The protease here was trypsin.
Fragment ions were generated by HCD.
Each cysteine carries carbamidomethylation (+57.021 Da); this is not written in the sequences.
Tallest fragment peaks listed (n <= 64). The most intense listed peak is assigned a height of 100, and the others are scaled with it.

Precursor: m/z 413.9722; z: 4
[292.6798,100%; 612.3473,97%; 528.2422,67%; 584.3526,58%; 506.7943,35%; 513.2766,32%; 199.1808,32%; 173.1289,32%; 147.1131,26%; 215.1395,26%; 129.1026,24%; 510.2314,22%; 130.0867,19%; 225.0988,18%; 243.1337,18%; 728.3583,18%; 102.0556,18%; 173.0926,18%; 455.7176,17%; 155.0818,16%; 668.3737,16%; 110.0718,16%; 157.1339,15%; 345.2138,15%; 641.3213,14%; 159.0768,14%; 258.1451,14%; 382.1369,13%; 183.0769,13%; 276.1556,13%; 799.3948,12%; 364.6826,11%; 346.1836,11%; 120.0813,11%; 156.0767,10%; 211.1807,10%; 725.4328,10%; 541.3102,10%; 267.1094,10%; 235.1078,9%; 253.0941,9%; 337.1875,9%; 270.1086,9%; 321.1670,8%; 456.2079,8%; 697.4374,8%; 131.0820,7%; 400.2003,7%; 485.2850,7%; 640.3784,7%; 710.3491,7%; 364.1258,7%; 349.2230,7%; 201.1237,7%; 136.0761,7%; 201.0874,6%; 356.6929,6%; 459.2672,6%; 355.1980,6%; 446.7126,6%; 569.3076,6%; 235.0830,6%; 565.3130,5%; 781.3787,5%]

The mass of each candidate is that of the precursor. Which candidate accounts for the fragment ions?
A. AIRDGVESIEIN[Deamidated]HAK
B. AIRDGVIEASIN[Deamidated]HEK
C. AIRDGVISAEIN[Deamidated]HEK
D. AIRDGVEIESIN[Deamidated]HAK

The answer is B, AIRDGVIEASIN[Deamidated]HEK.

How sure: 99%
Peak identities:
ion	m/z
imm E	102.0556
imm H	110.0718
y1-H2O	129.1026
y1-NH3	130.0867
y1	147.1131
a2	157.1339
y2-H2O	258.1451
y2	276.1556
y5^2+	321.1670
internal N[Deamidated]HE-H2O	364.1258
y6^2+	364.6826
internal N[Deamidated]HE	382.1369
y7^2+	400.2003
y8-H2O^2+	455.7176
y8-NH3^2+	456.2079
a5	485.2850
y4-H2O	510.2314
b5	513.2766
y4	528.2422
a6	584.3526
b6	612.3473
y5	641.3213
a7	697.4374
y6-H2O	710.3491
b7	725.4328
y6	728.3583
y7-H2O	781.3787
y7	799.3948